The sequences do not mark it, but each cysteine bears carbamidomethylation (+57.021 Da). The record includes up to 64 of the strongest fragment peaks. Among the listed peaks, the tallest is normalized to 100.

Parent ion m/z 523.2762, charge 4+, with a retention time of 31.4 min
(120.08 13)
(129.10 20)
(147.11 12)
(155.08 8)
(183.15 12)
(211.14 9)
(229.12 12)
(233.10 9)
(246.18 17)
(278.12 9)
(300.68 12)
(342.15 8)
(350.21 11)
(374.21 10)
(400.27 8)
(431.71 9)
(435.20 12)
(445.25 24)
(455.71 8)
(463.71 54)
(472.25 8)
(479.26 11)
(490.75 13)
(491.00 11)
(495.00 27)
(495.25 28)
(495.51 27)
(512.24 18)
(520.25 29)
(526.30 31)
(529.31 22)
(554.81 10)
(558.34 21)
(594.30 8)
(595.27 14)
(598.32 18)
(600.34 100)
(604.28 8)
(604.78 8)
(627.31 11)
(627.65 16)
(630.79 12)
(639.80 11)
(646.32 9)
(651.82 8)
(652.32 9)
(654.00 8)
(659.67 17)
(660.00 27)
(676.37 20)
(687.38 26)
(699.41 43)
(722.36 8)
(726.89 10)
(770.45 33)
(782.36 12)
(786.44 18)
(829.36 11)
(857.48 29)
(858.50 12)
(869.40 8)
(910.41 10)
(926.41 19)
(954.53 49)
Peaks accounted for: 147.11 (y1), 400.27 (y3), 529.31 (y4), 600.34 (y5), 300.68 (y5²⁺), 699.41 (y6), 350.21 (y6²⁺), 770.45 (y7), 857.48 (y8), 954.53 (y9), 526.30 (y10²⁺), 554.81 (y11²⁺), 627.31 (y19³⁺), 659.67 (y20³⁺), 495.00 (y20⁴⁺), 211.14 (b2), 520.25 (b11²⁺), 129.10 (y1-H2O), 183.15 (a2), 495.25 (y20⁴⁺+i), 495.51 (y20⁴⁺+2i), 627.65 (y19³⁺+i), 660.00 (y20³⁺+i)
Best match: LPGARPDAGM[+15.9949]GPPSAVAERPK [99%]
Theoretical neutral mass: 2089.0739 Da | Error: +0.9 ppm | Explained intensity: 52% | Cleavages seen: 12 of 20 | Protein match: E3 ubiquitin-protein ligase Jade-2 (JADE2, Q9NQC1) | Location: 720-740 | Species: Homo sapiens | Residues the ladder does not order: G3-M10, R19-P20

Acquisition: Organism(s): Homo sapiens. Proteins were digested with trypsin. The fragments were produced by HCD.